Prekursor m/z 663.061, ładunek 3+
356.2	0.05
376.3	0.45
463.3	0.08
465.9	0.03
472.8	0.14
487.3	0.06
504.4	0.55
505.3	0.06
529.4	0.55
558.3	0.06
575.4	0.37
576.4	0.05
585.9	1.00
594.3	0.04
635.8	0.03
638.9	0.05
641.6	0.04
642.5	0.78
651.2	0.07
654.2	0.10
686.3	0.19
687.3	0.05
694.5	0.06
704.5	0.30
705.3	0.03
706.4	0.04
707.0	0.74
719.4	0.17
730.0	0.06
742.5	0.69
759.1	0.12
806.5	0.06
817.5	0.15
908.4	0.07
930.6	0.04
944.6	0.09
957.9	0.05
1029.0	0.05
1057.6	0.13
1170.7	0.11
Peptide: [TMT6plex]-IASM[Oxidation]APGALLLEAQK[TMT6plex] (confidence 0.99)
Modifications: a TMT 6/10/11-plex tag on the N-terminus, oxidation on M4 and a TMT 6/10/11-plex tag on K15 | Calculated mass: 1986.1589 Da | Backbone bonds with an ion: 8 of 14 | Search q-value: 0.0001 | Protein: Vacuolar protein sorting-associated protein 16 homolog (VPS16, Q9H269) | Observed mass: 1986.161 Da | Order not fixed by the main ion series: I1-A5, P6-A8
Peak labels: 376.3 (y1+), 504.4 (y2+), 575.4 (y3+), 704.5 (y4+), 817.5 (y5+), 930.6 (y6+), 465.9 (y6++), 719.4 (b5+), 944.6 (b8+), 472.8 (b8++), 1057.6 (b9+), 529.4 (b9++), 1170.7 (b10+), 585.9 (b10++), 642.5 (b11++), 707.0 (b12++), 742.5 (b13++), 806.5 (b14++), 487.3 (y2-NH3+), 505.3 (y2+ iso1), 576.4 (y3+ iso1), 705.3 (y4+ iso1)

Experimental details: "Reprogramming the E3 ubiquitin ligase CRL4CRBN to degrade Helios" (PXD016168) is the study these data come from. The specimen is from Homo sapiens. Sample details: run type: fraction series; strain: Jurkat; material: cells; health: T-cell acute lymphoblastic leukemia cell line; time: 4 hours; tmt channels: vehicle (DMSO) x3, ALV1 1 µM, ALV2 1 µM; fraction: 3. The protease here was trypsin. The peptide ions were fragmented by CID; the mass spectrometer was Orbitrap Fusion Lumos. Expect fragment mass errors of up to 0.5 m/z.